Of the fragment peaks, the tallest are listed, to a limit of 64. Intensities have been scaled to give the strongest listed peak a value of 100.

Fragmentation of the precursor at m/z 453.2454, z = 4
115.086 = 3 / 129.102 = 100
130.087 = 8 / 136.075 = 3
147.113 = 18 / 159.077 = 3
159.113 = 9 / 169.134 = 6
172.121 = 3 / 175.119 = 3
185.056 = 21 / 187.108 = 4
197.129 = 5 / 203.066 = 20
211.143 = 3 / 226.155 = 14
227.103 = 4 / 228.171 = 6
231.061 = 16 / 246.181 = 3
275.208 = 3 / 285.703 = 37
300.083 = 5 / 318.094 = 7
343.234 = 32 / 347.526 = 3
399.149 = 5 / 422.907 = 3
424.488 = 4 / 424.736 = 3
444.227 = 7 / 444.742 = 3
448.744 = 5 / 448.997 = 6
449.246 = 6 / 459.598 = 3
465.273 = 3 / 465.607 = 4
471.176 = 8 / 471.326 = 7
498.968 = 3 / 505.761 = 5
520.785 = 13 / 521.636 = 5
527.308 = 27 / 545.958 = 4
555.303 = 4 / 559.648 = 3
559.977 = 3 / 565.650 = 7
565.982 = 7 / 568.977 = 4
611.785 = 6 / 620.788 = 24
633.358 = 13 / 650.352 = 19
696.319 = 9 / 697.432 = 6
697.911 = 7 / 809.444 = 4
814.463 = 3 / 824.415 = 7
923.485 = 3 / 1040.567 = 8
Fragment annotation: 147.113 (y1 +K), 246.181 (y2 +V), 343.234 (y3 +P), 172.121 (y3^2), 471.326 (y4 +K), 285.703 (y5^2 +V), 814.463 (y7 +ED), 1040.567 (y9 +PE), 520.785 (y9^2), 347.526 (y9^3), 633.358 (y11^2 +PK), 465.273 (y12^3 +K), 527.308 (y14^3 +SV), 565.650 (y15^3 +D), 424.488 (y15^4), 231.061 (b2 +DD), 318.094 (b3 +S), 620.788 (b11^2), 129.102 (y1-H2O), 130.087 (y1-NH3), 228.171 (y2-H2O), 300.083 (b3-H2O), 399.149 (b4-H2O), 611.785 (b11-H2O^2), 203.066 (a2), 448.744 (p-H2O^4), 159.113 (internal SV-CO), 169.134 (internal PV-CO), 187.108 (internal SV), 197.129 (internal PV), 226.155 (internal KP), 227.103 (internal PE), 471.176 (internal PEED), 696.319 (internal PKPEED), 424.736 (y15^4+i), 448.997 (p-H2O^4+i), 449.246 (p-H2O^4+2i), 465.607 (y12^3+i), 565.982 (y15^3+i)
Proposed peptide: DDSVKPKPEEDVKPVK [99%]
Precursor mass error: +0.3 ppm | Cleavages seen: 12 of 15 | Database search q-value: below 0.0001 | Protein match: BRO1 domain-containing protein BROX (Brox, Q8K2Q7)

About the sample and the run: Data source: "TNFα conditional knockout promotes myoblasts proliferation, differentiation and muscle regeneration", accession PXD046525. The biological source of the sample is Mus musculus. Experimental condition: material: primary myoblasts; genotype: floxed control (Tnf flox); time: 2 days differentiation; extract: cytoplasmic protein fraction. For digestion, trypsin was used. Precursors were fragmented using HCD; instrument: Orbitrap Exploris 480.